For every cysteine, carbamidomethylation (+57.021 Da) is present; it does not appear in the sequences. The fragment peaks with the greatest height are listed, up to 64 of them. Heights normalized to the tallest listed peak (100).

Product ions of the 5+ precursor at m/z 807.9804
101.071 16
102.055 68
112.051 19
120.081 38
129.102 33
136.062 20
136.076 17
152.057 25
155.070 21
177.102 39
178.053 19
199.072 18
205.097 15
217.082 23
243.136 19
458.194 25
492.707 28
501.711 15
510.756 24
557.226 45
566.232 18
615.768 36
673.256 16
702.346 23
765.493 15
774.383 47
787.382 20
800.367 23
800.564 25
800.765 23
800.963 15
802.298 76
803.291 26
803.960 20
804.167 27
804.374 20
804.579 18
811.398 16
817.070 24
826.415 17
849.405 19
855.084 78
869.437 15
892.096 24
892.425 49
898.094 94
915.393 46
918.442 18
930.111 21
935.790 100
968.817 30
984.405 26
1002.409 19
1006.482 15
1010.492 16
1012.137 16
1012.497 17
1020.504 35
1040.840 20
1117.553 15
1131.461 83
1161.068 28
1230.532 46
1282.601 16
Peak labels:
  1020.504 y9
  510.756 y9(2+)
  1117.553 y20(2+)
  1161.068 y21(2+)
  774.383 y21(3+)
  817.070 y22(3+)
  1282.601 y23(2+)
  1012.137 y27(3+)
  673.256 b6
  802.298 b7
  915.393 b8
  458.194 b8(2+)
  1002.409 b9
  501.711 b9(2+)
  1131.461 b10
  566.232 b10(2+)
  1230.532 b11
  615.768 b11(2+)
  129.102 y1-18
  984.405 b9-18
  492.707 b9-18(2+)
  557.226 b10-18(2+)
  804.374 parent-18(5+)
  804.579 parent-17(5+)
  177.102 int(GF-28)
  199.072 int(SE-18)
  205.097 int(GF)
  217.082 int(SE)
  243.136 int(EL)
  101.071 imm(Q)
  102.055 imm(E)
  120.081 imm(F)
Likeliest peptide: HSGFEDELSEVLEN(+0.98)QSSQAELKEAVEEPSSKDVMEK
Confidence: uncertain
Other candidates: HSGFEDELSEVLENQSSQAELKEAVEEPSSKDVMEK with an M+1 precursor [outside chance]; HSGFEDELSEVLENQ(+0.98)SSQAELKEAVEEPSSKDVMEK [outside chance]
From protein: Chromogranin-A (CHGA, P10645); Residues: 97-132

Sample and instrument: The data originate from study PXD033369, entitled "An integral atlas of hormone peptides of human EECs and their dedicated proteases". Origin (species): Homo sapiens. Recorded for this sample: genotype: CPE knockout. Peptides were generated by digestion with trypsin. What were the spectra measured on? Orbitrap Exploris 480.